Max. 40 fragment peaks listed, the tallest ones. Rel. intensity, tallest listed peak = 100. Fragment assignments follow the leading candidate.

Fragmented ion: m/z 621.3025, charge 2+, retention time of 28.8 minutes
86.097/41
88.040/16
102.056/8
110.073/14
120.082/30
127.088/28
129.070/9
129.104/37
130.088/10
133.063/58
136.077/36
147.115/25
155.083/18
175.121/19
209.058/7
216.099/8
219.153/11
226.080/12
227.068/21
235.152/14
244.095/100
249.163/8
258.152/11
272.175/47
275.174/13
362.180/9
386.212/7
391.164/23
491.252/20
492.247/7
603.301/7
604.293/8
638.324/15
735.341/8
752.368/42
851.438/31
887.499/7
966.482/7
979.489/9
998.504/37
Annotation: 147.115 y1+ +K | 275.174 y2+ +Q | 491.252 y4+ +SE | 638.324 y5+ +F | 752.368 y6+ +N | 851.438 y7+ +V | 998.504 y8+ +F | 244.095 b2+ +DQ | 391.164 b3+ +F | 129.104 y1-H2O+ | 130.088 y1-NH3+ | 258.152 y2-NH3+ | 386.212 y3-H2O+ | 735.341 y6-NH3+ | 227.068 b2-NH3+ | 88.040 a1+ | 216.099 a2+ | 102.056 imm E | 120.082 imm F
ID: DQFVNFSEQK (confidence 99%)
Elemental formula: C55H80N14O19; Share of listed intensity explained: 55%; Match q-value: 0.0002; Specificity: one end was not made by the enzyme

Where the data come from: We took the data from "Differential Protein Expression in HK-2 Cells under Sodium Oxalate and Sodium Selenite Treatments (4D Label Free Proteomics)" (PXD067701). Organism: Homo sapiens. Recorded for this sample: strain: HK-2; material: cells. Proteins were cut into peptides with trypsin. The instrument in this experiment was Q Exactive; ions were fragmented by HCD.